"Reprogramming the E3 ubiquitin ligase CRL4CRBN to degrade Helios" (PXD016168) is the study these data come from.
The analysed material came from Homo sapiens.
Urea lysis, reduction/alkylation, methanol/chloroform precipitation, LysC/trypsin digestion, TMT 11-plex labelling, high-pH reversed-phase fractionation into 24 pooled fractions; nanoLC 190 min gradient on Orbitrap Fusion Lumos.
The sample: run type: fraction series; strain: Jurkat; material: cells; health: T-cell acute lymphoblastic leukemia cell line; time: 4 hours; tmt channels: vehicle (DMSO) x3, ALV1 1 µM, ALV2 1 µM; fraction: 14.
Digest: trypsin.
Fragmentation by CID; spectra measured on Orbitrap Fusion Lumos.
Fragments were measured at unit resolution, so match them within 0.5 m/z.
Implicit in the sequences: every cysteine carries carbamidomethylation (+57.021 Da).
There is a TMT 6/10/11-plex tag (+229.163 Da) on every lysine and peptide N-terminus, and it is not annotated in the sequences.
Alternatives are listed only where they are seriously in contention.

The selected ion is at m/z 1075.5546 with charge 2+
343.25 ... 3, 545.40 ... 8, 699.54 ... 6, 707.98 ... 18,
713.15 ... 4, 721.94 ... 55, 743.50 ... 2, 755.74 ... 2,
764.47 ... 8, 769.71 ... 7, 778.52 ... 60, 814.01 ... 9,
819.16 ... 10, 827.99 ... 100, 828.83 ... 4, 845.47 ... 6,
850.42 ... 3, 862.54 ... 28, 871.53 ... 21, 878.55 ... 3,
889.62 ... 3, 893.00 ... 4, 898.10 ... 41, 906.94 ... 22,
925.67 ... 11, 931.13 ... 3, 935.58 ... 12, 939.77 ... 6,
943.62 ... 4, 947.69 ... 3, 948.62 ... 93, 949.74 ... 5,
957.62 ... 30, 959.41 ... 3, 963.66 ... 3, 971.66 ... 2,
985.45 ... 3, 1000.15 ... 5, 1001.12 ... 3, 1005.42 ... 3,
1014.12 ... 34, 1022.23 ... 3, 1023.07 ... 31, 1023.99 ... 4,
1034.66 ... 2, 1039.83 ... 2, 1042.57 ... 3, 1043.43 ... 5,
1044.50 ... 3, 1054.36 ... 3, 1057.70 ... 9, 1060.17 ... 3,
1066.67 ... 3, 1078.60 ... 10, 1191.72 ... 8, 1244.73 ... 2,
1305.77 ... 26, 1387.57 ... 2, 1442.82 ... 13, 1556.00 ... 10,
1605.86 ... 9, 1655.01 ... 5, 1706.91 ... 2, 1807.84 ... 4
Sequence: LTTPTYGDLNHLVSATMS, secure
Elemental formula: C91[13C]4H153N22[15N]O31S
Theoretical neutral mass: 2149.0928 Da
Precursor error: +0.9 ppm
Cleavages seen: 16 of 17
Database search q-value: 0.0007
Fragment assignments:
y8	845.47
y9 +N	959.41
y12 +GDL	1244.73
y15 +PTY	1605.86
y16 +T	1706.91
y17 +T	1807.84
b1 +L	343.25
b3 +TT	545.40
b5 +PT	743.50
b7 +YG	963.66
b8 +D	1078.60
b9 +L	1191.72
b10 +N	1305.77
b11 +H	1442.82
b11++	721.94
b12 +L	1556.00
b12++	778.52
b13 +V	1655.01
b13++	827.99
b14++ +S	871.53
b15++ +A	906.94
b16++ +T	957.62
b17++ +M	1023.07
b13-H2O++	819.16
b14-H2O++	862.54
b15-H2O++	898.10
b16-H2O++	948.62
b17-H2O++	1014.12
a6	878.55
a7	935.58
prec-H2O++	1066.67